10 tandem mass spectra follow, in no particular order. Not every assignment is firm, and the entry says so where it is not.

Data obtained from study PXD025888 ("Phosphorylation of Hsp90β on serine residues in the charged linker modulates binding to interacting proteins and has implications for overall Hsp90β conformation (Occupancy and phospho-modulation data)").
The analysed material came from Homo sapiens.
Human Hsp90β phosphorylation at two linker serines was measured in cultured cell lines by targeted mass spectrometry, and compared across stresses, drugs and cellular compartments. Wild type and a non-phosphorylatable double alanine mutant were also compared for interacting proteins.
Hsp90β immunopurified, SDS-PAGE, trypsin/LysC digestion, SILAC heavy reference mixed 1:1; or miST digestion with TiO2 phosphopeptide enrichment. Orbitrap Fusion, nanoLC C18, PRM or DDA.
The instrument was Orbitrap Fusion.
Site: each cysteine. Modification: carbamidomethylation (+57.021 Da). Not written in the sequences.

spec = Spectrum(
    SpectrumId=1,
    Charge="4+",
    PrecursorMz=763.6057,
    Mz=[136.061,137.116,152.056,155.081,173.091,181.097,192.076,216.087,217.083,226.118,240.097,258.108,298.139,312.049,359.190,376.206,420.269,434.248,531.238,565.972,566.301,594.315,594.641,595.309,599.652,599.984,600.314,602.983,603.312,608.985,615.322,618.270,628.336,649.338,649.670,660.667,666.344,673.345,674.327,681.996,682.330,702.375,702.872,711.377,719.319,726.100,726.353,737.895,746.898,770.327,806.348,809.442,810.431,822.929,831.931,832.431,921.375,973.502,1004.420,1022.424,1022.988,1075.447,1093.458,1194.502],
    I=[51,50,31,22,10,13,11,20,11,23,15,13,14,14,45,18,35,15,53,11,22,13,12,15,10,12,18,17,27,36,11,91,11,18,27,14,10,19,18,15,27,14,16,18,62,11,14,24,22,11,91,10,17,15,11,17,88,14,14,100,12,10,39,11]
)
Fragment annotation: -
Likeliest peptide: no peptide assigned

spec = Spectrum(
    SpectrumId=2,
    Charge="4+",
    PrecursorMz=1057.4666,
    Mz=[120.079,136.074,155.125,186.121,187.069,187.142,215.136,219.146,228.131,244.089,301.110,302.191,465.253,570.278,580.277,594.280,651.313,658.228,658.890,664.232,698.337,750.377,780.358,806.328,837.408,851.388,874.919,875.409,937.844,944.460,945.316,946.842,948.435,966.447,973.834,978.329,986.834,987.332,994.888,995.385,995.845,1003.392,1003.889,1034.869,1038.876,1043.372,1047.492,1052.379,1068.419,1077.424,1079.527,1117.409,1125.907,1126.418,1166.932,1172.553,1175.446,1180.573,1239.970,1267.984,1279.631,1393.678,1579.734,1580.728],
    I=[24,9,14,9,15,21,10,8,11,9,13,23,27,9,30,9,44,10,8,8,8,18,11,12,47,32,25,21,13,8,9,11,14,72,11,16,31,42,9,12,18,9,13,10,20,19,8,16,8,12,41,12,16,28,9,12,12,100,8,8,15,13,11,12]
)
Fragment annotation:
immonium F	120.079
immonium Y	136.074
y1	155.125
GE internal	187.069
TI-CO internal	187.142
TI internal	215.136
VQ internal	228.131
b2	244.089
b3	301.110
y2	302.191
y3	465.253
y4	580.277
y5	651.313
b17+++	664.232
y6	750.377
b7	806.328
y7	837.408
b16++	945.316
b17-H3PO4++	946.842
y8-H2O	948.435
y8	966.447
b17-H2O++	986.834
b17-NH3++	987.332
b17++	995.845
b18-H3PO4++	1003.392
b18-H3PO4++ iso1	1003.889
b18-H2O++	1043.372
b18++	1052.379
y9	1079.527
b19-NH3++	1117.409
b19++	1125.907
b19++ iso1	1126.418
b20-NH3++	1166.932
b20++	1175.446
y10	1180.573
b22++	1267.984
y11	1279.631
y12	1393.678
y14	1579.734
y14 iso1	1580.728
Likeliest peptide: DQGSR[Label:13C(6)15N(4)]HDSEQDNS[Phospho]DNNTIFVQGLGENVTIESVADYFK[Label:13C(6)15N(2)]
Match probability: 0.55
Other contenders: DQGSR[Label:13C(6)15N(4)]HDS[Phospho]EQDNSDNNTIFVQGLGENVTIESVADYFK[Label:13C(6)15N(2)] (confidence 0.40)
Protein: RNA-binding protein FUS (FUS, P35637)

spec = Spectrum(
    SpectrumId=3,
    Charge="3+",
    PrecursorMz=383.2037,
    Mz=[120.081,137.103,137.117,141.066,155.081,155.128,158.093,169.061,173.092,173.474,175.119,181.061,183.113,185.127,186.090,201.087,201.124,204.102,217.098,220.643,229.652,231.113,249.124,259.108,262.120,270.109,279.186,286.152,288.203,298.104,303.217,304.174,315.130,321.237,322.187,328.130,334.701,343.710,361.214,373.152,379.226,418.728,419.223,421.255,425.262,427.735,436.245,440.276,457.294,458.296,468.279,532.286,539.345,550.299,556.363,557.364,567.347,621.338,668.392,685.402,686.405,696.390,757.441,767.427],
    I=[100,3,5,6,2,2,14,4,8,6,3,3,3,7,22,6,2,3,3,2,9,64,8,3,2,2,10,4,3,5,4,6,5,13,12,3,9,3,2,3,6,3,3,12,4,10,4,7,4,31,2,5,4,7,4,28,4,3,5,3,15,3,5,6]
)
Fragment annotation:
immonium F	120.081
y1-H2O	137.117
y1	155.128
NA-CO internal	158.093
AE-CO internal	173.092
NA internal	186.090
AE internal	201.087
y3++	229.652
a2	249.124
b2-H2O	259.108
FN internal	262.120
y4++	279.186
HR[Label:13C(6)15N(4)] internal	304.174
NAE internal	315.130
y2	321.237
y5-H2O++	334.701
y5++	343.710
b3-H2O	373.152
y6++	379.226
y7-NH3++	427.735
y7++	436.245
y3	458.296
EVHR[Label:13C(6)15N(4)] internal	532.286
y4	557.364
y5-H2O	668.392
y5	686.405
y6	757.441
Likeliest peptide: EFNAEVHR[Label:13C(6)15N(4)]K[Label:13C(6)15N(2)]
Match probability: 0.99
Modifications: a heavy SILAC label on R8 and a heavy SILAC label on K9; Monoisotopic mass: 1146.5901 Da; Mass error: -0.7 ppm; Bonds covered: 7 of 8; Protein: Large ribosomal subunit protein uL18 (RPL5, P46777)

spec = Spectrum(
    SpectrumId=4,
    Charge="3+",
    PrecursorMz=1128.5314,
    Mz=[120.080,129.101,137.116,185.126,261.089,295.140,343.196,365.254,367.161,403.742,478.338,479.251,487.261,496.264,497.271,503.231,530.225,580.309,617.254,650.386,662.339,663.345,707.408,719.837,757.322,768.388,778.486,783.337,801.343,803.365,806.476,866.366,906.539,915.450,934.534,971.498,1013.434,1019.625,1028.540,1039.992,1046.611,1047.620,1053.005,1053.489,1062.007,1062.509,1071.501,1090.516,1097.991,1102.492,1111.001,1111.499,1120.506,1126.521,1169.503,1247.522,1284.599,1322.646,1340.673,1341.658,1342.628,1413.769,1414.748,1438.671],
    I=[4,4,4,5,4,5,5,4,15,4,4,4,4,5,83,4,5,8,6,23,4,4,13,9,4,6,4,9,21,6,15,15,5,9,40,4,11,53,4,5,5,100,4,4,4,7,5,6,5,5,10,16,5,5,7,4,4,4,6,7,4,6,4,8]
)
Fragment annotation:
immonium F	120.080
y1	185.126
y3	343.196
b3	365.254
PPGD internal	367.161
b8++	403.742
b4	478.338
y5	497.271
PPGDY internal	530.225
y6-H3PO4	580.309
b6	650.386
b7	707.408
y14++	719.837
y8-H3PO4	768.388
a8	778.486
b8	806.476
y8	866.366
a9	906.539
y9-H3PO4	915.450
b9	934.534
y9	1013.434
a10	1019.625
y10-H3PO4	1028.540
b10	1047.620
y10	1126.521
y12	1284.599
y14-H3PO4	1340.673
y14-H3PO4 iso1	1341.658
b14	1413.769
y14	1438.671
Likeliest peptide: R[Label:13C(6)15N(4)]VVLGDGVQLPPGDYS[Phospho]TTPGGTLFSTT[Phospho]PGGTR[Label:13C(6)15N(4)]
Match probability: 0.40
Other contenders: R[Label:13C(6)15N(4)]VVLGDGVQLPPGDYSTT[Phospho]PGGTLFSTT[Phospho]PGGTR[Label:13C(6)15N(4)] (confidence 0.40); R[Label:13C(6)15N(4)]VVLGDGVQLPPGDYST[Phospho]TPGGTLFSTT[Phospho]PGGTR[Label:13C(6)15N(4)] (confidence 0.10)
Protein: Eukaryotic translation initiation factor 4E-binding protein 1 (EIF4EBP1, Q13541)

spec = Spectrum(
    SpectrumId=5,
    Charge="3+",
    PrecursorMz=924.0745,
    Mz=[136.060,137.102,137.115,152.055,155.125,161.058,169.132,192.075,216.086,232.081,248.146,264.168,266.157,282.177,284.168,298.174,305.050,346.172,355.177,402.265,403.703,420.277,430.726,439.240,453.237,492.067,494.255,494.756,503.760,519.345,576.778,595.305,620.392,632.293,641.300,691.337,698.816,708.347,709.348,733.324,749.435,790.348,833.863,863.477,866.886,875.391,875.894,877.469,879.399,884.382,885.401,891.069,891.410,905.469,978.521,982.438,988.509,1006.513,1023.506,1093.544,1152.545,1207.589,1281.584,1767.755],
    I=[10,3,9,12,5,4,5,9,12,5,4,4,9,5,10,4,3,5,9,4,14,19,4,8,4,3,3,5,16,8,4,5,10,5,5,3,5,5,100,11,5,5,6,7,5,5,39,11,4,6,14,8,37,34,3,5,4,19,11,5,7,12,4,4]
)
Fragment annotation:
y1-H2O	137.115
y1	155.125
b2	264.168
y2-H2O	266.157
y2	284.168
PVT internal	298.174
b6-H2O++	346.172
b6++	355.177
y3-H2O	402.265
b7++	403.703
y3	420.277
b8++	453.237
b4	494.255
b9-H2O++	494.756
b9++	503.760
y4	519.345
y9++	576.778
b5	595.305
y5	620.392
y10-H2O++	632.293
y10++	641.300
b6-H2O	691.337
y11++	698.816
b6	709.348
y12-H3PO4++	733.324
y6	749.435
y13-H3PO4++	790.348
y14-H3PO4++	833.863
y7	863.477
a8	877.469
y15-H3PO4++	884.382
precursor-H3PO4+++	891.410
b8	905.469
a9	978.521
y17-H3PO4++	982.438
b9-H2O	988.509
b9	1006.513
y8	1023.506
b10	1093.544
y9	1152.545
b11	1207.589
y10	1281.584
y15-H3PO4	1767.755
Likeliest peptide: R[Label:13C(6)15N(4)]PTETNPVTSNS[Phospho]DEECNETVK[Label:13C(6)15N(2)]EK[Label:13C(6)15N(2)]
Match probability: 0.99
Modifications: a heavy SILAC label on R1, phosphorylation on S12, a heavy SILAC label on K21 and a heavy SILAC label on K23; Monoisotopic mass: 2769.2011 Da; Mass error: +0.2 ppm; Bonds covered: 20 of 22; Protein: Transcriptional regulator ATRX (ATRX, P46100)

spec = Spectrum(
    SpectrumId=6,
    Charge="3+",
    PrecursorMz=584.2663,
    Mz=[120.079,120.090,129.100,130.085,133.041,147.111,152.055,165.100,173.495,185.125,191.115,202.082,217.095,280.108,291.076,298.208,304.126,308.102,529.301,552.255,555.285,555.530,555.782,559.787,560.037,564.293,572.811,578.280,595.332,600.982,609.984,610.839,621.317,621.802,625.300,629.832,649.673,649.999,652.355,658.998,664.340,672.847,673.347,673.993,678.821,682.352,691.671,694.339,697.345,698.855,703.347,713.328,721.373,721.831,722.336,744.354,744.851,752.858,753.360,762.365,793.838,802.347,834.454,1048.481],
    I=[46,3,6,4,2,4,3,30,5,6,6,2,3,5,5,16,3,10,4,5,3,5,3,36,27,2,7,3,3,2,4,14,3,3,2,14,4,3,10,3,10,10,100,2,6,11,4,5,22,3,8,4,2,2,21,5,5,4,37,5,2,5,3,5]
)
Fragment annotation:
immonium F	120.079
immonium C(cam)	133.041
y1	185.125
SN internal	202.082
a2	280.108
y2	298.208
b2	308.102
y10-H3PO4++	529.301
y11-H3PO4++	572.811
y10++	578.280
y5	595.332
y11++	621.802
y12-H3PO4++	629.832
y6	652.355
y13-H3PO4++	673.347
y12++	678.821
y13-H2O++	713.328
y7-H3PO4	721.373
y13++	722.336
y14-H3PO4++	753.360
y14-NH3++	793.838
y14++	802.347
y8-H3PO4	834.454
Likeliest peptide: FCSNSGR[Label:13C(6)15N(4)]LS[Phospho]GPAELR[Label:13C(6)15N(4)]
Match probability: 0.99
Modifications: a heavy SILAC label on R7, phosphorylation on S9 and a heavy SILAC label on R15; Monoisotopic mass: 1749.7773 Da; Mass error: -0.1 ppm; Bonds covered: 9 of 14; Protein: Melanoma inhibitory activity protein 2 (MIA2, Q96PC5)

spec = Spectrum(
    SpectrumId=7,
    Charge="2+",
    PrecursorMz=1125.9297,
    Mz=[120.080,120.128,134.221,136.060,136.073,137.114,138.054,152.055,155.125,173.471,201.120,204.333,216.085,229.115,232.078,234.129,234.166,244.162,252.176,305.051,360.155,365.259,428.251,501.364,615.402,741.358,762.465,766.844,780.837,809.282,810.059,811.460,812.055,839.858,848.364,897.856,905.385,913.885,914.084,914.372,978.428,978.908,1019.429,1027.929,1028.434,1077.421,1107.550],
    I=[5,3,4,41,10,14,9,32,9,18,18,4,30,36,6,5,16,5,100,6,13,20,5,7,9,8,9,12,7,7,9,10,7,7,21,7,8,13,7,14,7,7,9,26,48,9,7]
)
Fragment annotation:
immonium F	120.080
immonium Y	136.073
y1-H2O	137.114
y1	155.125
a2	201.120
b2	229.115
y2-H2O	234.166
y2	252.176
b3	360.155
y3	365.259
y4	501.364
y5	615.402
y9	1107.550
Likeliest peptide: VEMYS[Phospho]GS[Phospho]DDDDDFNK[Label:13C(6)15N(2)]LPK[Label:13C(6)15N(2)]
Match probability: 0.85
Other contenders: VEMY[Phospho]SGS[Phospho]DDDDDFNK[Label:13C(6)15N(2)]LPK[Label:13C(6)15N(2)] (confidence 0.05); VEMY[Phospho]S[Phospho]GSDDDDDFNK[Label:13C(6)15N(2)]LPK[Label:13C(6)15N(2)] (confidence 0.05)
Modifications: phosphorylation on S5, phosphorylation on S7, a heavy SILAC label on K15 and a heavy SILAC label on K18; Monoisotopic mass: 2249.8448 Da; Mass error: +0.0 ppm; Bonds covered: 8 of 17; Protein: Eukaryotic translation initiation factor 5B (EIF5B, O60841)

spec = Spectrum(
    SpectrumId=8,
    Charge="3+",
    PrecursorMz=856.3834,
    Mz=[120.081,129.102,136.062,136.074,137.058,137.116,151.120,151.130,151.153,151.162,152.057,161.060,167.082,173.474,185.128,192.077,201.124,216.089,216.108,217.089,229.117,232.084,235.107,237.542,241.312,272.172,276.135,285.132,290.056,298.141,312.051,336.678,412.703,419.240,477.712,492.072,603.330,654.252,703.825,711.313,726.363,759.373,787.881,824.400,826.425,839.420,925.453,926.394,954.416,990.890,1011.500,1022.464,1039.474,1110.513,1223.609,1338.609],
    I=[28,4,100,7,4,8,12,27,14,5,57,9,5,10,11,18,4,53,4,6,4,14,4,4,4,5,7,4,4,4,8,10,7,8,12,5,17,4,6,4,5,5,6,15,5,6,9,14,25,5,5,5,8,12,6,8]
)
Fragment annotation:
immonium F	120.081
immonium Y	136.074
y1	185.128
y6-H3PO4++	336.678
y3	419.240
y8++	477.712
y5	603.330
y7-H3PO4	759.373
b8	926.394
y8	954.416
b9-NH3	1022.464
b9	1039.474
b10	1110.513
b11	1223.609
b12	1338.609
Likeliest peptide: K[Label:13C(6)15N(2)]STGSVDY[Phospho]LALDFQPSS[Phospho]PSPHR[Label:13C(6)15N(4)]
Match probability: 0.55
Other contenders: K[Label:13C(6)15N(2)]S[Phospho]TGSVDYLALDFQPSS[Phospho]PSPHR[Label:13C(6)15N(4)] (confidence 0.20); K[Label:13C(6)15N(2)]STGS[Phospho]VDYLALDFQPSS[Phospho]PSPHR[Label:13C(6)15N(4)] (confidence 0.15)
Protein: GRB2-associated-binding protein 2 (GAB2, Q9UQC2)

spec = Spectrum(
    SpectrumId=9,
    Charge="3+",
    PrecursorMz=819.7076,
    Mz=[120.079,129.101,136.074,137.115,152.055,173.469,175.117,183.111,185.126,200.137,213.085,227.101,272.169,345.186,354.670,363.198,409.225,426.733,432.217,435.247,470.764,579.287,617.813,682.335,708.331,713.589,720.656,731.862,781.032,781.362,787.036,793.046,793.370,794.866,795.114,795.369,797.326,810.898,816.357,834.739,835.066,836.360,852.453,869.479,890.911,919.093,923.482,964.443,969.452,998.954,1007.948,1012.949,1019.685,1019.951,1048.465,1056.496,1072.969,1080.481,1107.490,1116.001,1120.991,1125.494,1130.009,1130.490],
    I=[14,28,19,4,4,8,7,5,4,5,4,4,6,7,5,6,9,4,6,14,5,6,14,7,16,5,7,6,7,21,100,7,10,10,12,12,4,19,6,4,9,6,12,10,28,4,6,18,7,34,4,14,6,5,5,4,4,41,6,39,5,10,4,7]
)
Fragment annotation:
immonium F	120.079
immonium Y	136.074
y1	175.117
b2-NH3	183.111
b2	200.137
PE internal	227.101
b3-H2O	345.186
b3	363.198
y7-NH3++	426.733
b4-H3PO4	432.217
y7++	435.247
y8++	470.764
b5-H3PO4	579.287
y10++	617.813
y11++	682.335
y12++	731.862
precursor-H3PO4+++	787.036
y14++	810.898
y7-NH3	852.453
y7	869.479
y15++	890.911
y8-NH3	923.482
y16++	964.443
y17-H3PO4++	998.954
y18-H3PO4++	1080.481
y19-H3PO4++	1116.001
b10-H3PO4	1125.494
Likeliest peptide: KAYS[Phospho]FCGTVEYMAPEVVNRR
Match probability: 0.99
Modifications: phosphorylation on S4; Monoisotopic mass: 2456.1018 Da; Mass error: -0.3 ppm; Bonds covered: 11 of 19

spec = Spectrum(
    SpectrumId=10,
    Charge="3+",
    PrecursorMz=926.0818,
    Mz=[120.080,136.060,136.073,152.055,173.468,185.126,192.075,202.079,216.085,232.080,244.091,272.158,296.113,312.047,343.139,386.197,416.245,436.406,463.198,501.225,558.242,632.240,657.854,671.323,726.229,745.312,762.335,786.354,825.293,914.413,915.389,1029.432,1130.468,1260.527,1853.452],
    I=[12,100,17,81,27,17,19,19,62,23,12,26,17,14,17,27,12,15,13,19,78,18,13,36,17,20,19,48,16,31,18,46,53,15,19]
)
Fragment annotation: -
Likeliest peptide: unassigned